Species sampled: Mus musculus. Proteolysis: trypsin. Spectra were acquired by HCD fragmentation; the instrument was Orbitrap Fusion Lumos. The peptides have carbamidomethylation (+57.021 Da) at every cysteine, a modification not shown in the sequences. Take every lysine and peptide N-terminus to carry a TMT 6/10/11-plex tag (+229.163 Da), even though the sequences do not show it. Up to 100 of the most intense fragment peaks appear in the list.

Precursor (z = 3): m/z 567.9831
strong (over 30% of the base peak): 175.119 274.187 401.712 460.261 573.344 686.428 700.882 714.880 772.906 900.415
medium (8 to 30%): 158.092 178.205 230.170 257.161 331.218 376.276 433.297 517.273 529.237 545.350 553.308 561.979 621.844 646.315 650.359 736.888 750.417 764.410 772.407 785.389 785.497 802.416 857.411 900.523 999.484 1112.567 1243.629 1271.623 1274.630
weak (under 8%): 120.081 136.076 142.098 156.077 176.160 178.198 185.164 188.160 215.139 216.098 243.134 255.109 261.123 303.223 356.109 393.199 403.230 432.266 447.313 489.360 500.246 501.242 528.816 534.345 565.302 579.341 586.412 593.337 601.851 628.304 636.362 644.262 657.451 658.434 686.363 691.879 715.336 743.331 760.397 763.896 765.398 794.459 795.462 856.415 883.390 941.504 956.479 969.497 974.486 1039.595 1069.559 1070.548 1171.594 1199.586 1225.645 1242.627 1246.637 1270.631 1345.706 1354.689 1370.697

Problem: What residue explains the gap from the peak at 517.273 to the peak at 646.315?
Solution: The gap comes to 129.042. The residue that fits is glutamate (E), residue mass 129.043.

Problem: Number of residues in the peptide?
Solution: 12 residues long.

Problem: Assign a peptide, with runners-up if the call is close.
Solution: TELLVDRENEVR, probability 99%

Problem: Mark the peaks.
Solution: 158.092: y1-NH3, 175.119: y1, 215.139: internal EL-CO, 230.170: tag ion, 243.134: internal EL, 257.161: y2-NH3, 274.187: y2, 303.223: a1, 331.218: b1, 393.199: y6-NH3^2, 401.712: y6^2, 403.230: y3, 432.266: a2, 460.261: b2, 500.246: y4-NH3, 517.273: y4, 528.816: b7^2, 529.237: internal RENE, 545.350: a3, 561.979: parent-H2O^3, 565.302: y9^2, 573.344: b3, 593.337: b8^2, 621.844: y10^2, 628.304: y5-H2O, 646.315: y5, 650.359: b9^2, 658.434: a4, 686.363: y11^2, 686.428: b4, 714.880: b10^2, 764.410: b11^2, 785.389: y6-NH3, 785.497: b5, 802.416: y6, 900.415: y7-NH3, 900.523: b6, 999.484: y8-NH3, 1039.595: b7-NH3, 1112.567: y9-NH3, 1225.645: y10-NH3, 1354.689: y11-NH3

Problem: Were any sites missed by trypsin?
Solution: The enzyme failed to cut after R7, giving a count of 1.

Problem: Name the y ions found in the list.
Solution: y1, y2, y3, y4, y5, y6, y9, y10 and y11.

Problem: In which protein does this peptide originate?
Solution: Ethanolamine kinase 2 (Etnk2, A7MCT6), residues 117 to 128.